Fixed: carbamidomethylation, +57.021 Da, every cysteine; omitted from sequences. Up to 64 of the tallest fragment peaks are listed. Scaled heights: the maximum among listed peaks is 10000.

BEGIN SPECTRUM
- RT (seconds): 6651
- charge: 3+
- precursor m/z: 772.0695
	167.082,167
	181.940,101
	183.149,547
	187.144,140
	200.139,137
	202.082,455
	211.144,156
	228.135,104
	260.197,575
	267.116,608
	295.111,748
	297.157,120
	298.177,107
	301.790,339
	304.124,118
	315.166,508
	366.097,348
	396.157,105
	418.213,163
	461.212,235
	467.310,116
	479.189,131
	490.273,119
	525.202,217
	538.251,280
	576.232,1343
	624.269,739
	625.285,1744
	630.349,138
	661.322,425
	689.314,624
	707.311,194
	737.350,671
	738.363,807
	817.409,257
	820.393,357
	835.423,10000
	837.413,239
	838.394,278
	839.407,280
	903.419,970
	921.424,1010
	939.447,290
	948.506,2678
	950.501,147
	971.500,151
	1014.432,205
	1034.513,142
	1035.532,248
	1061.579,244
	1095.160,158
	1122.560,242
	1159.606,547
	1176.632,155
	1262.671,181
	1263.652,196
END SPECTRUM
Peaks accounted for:
260.197 y(2)+
538.251 y(4)+
625.285 y(5)+
738.363 y(6)+
835.423 y(7)+
418.213 y(7)++
948.506 y(8)+
1061.579 y(9)+
1262.671 y(11)+
295.111 b(2)+
396.157 b(3)+
525.202 b(4)+
624.269 b(5)+
737.350 b(6)+
838.394 b(7)+
939.447 b(8)+
817.409 y(7)-H2O+
820.393 b(7)-H2O+
921.424 b(8)-H2O+
1034.513 b(9)-H2O+
267.116 a(2)+
183.149 int IP-CO
200.139 int NI-CO
202.082 int SN
211.144 int IP
228.135 int NI
297.157 int ISN-H2O
298.177 int PLS
315.166 int ISN
366.097 int SM[Dioxidation]D
576.232 int PLSM[Dioxidation]D
689.314 int PLSM[Dioxidation]DL
Candidate sequences:
1. M[Oxidation]FTEVLTTISNIIPLSM[Dioxidation]DLK - 0.85
Theoretical neutral mass: 2313.1848 Da; Intensity explained: 82%; Protein match: Importin N-terminal domain-containing protein (SMACR_02502, A0A8S8ZG42); Residues: 273-292; Organism: Sordaria macrospora; Neutral mass: 2313.187 Da; Order not fixed by the main ion series: M1-F2, S10-N11, M17-D18, L19-K20

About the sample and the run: The biological source of the sample is Sordaria macrospora. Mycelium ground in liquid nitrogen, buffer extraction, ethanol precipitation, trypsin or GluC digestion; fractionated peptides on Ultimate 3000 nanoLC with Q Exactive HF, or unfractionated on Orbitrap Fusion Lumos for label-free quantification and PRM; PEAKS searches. Experimental condition: strain: R19027 (wild type); genotype: wild type; genome: PRJNA391581; material: mycelium; time: 7 days; medium: BMM liquid medium; method: trypsin digestion, pH 8. The digesting enzyme was trypsin.